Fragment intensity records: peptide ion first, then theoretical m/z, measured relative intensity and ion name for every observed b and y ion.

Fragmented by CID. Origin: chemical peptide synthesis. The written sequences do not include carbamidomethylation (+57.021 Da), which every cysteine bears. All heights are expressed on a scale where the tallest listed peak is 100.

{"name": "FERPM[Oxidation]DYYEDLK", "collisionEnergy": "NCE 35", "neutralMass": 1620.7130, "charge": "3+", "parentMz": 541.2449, "peak_list": [[188.116,1,"y3++"],[217.113,1,"b3++"],[260.197,30,"y2"],[265.640,1,"b4++"],[277.118,9,"b2"],[334.169,3,"y5++"],[339.157,9,"b5++"],[375.224,3,"y3"],[396.671,14,"b6++"],[415.700,3,"y6++"],[433.219,11,"b3"],[473.214,1,"y7++"],[478.203,24,"b7++"],[504.266,16,"y4"],[530.272,4,"b4"],[546.731,1,"y8++"],[559.734,12,"b8++"],[595.258,16,"y9++"],[624.255,10,"b9++"],[667.330,49,"y5"],[673.308,100,"y10++"],[677.308,5,"b5"],[681.769,57,"b10++"],[737.830,49,"y11++"],[738.311,49,"b11++"],[792.334,11,"b6"],[830.393,8,"y6"],[945.420,7,"y7"],[955.398,10,"b7"],[1092.455,1,"y8"],[1118.461,2,"b8"],[1189.508,1,"y9"],[1247.504,1,"b9"],[1345.609,1,"y10"],[1362.531,1,"b10"]]}

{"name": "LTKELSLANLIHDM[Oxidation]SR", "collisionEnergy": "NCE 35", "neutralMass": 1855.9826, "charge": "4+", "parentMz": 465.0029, "peak_list": [[131.579,1,"y2++"],[172.121,1,"b3++"],[175.119,1,"y1"],[205.097,1,"y3++"],[215.139,6,"b2"],[221.096,1,"y5+++"],[236.642,1,"b4++"],[262.151,1,"y2"],[262.610,1,"y4++"],[293.184,2,"b5++"],[296.485,1,"y7+++"],[331.140,7,"y5++"],[334.499,3,"y8+++"],[336.700,10,"b6++"],[343.234,2,"b3"],[358.178,18,"y9+++"],[387.682,27,"y6++"],[393.242,14,"b7++"],[395.873,44,"y10+++"],[409.186,2,"y3"],[424.884,10,"y11+++"],[428.761,7,"b8++"],[444.224,20,"y7++"],[445.266,5,"b12+++"],[462.578,1,"y12+++"],[472.277,2,"b4"],[485.782,4,"b9++"],[501.245,55,"y8++"],[505.593,1,"y13+++"],[524.213,5,"y4"],[532.620,2,"b14+++"],[536.764,93,"y9++"],[542.324,21,"b10++"],[548.291,64,"y14+++"],[561.631,3,"b15+++"],[585.361,100,"b5"],[593.306,54,"y10++"],[598.866,1,"b11++"],[636.822,9,"y11++"],[661.272,7,"y5"],[667.396,1,"b12++"],[672.393,21,"b6"],[693.364,2,"y12++"],[757.885,6,"y13++"],[774.356,2,"y6"],[785.477,8,"b7"],[798.427,1,"b14++"],[841.943,1,"b15++"],[856.514,1,"b8"],[872.457,1,"y15++"],[887.440,1,"y7"],[970.557,1,"b9"],[1083.641,1,"b10"]]}

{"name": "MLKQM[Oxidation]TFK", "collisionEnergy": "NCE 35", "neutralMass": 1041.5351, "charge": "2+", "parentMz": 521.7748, "peak_list": [[147.113,2,"y1"],[245.132,18,"b2"],[251.146,6,"b4++"],[294.181,18,"y2"],[373.227,13,"b3"],[375.188,10,"b6++"],[395.229,12,"y3"],[399.713,100,"y6++"],[448.722,34,"b7++"],[456.255,67,"y7++"],[501.285,37,"b4"],[542.264,16,"y4"],[648.321,12,"b5"],[670.323,49,"y5"],[749.368,12,"b6"],[798.418,84,"y6"],[896.437,47,"b7"],[911.502,14,"y7"]]}

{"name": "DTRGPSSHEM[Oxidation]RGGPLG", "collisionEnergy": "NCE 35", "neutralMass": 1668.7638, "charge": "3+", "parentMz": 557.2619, "peak_list": [[187.095,10,"b3++"],[189.123,1,"y2"],[217.082,3,"b2"],[264.132,1,"b5++"],[286.176,8,"y3"],[343.198,6,"y4"],[351.164,2,"b7++"],[352.181,2,"y7++"],[373.183,13,"b3"],[400.219,7,"y5"],[416.703,5,"y8++"],[419.694,39,"b8++"],[430.204,6,"b4"],[484.215,100,"b9++"],[485.232,51,"y9++"],[557.733,1,"b10++"],[572.264,3,"y11++"],[614.289,12,"b6"],[620.791,7,"y12++"],[635.783,26,"b11++"],[649.301,23,"y13++"],[664.294,8,"b12++"],[692.805,36,"b13++"],[701.321,26,"b7"],[703.356,29,"y7"],[727.352,9,"y14++"],[741.331,7,"b14++"],[797.873,6,"b15++"],[832.398,34,"y8"],[838.380,9,"b8"],[967.423,2,"b9"],[969.457,2,"y9"],[1056.489,1,"y10"],[1114.458,1,"b10"],[1143.521,1,"y11"]]}

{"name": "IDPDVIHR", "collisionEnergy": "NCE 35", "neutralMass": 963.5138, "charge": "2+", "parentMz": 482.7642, "peak_list": [[175.119,2,"y1"],[229.118,4,"b2"],[262.669,1,"y4++"],[312.178,2,"y2"],[320.182,1,"y5++"],[326.171,1,"b3"],[368.709,100,"y6++"],[425.262,3,"y3"],[426.222,8,"y7++"],[441.198,1,"b4"],[524.330,2,"y4"],[540.266,1,"b5"],[639.357,1,"y5"],[653.350,1,"b6"],[736.410,15,"y6"],[790.409,2,"b7"],[851.437,1,"y7"]]}

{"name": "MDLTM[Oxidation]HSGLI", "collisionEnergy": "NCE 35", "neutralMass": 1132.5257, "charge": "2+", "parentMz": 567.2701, "peak_list": [[245.186,4,"y2"],[247.075,13,"b2"],[302.207,1,"y3"],[337.171,1,"y6++"],[360.159,9,"b3"],[373.154,1,"b6++"],[389.239,3,"y4"],[444.236,15,"y8++"],[445.181,6,"b8++"],[461.206,5,"b4"],[501.723,100,"b9++"],[501.750,100,"y9++"],[526.298,15,"y5"],[608.242,3,"b5"],[673.334,12,"y6"],[745.301,9,"b6"],[774.381,31,"y7"],[832.333,8,"b7"],[887.466,25,"y8"],[889.354,19,"b8"],[1002.438,54,"b9"],[1002.492,54,"y9"]]}